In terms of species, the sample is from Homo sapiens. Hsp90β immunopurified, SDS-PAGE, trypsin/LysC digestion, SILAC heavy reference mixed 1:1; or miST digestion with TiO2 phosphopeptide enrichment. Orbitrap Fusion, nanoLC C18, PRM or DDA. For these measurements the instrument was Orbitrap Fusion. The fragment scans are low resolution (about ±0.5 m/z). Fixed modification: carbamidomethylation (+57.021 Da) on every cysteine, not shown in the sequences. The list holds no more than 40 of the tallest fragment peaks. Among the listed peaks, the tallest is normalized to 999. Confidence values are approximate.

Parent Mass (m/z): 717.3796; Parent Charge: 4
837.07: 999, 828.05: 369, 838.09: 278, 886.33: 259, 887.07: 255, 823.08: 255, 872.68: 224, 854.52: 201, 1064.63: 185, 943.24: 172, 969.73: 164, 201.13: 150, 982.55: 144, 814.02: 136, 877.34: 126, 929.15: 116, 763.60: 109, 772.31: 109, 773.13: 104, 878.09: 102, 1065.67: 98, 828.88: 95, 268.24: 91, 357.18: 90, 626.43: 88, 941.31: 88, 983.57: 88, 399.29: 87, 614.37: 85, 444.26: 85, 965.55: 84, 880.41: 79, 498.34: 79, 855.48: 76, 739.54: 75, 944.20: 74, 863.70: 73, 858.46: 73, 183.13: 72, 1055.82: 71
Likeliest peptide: unidentified
Neutral mass: 2865.489 Da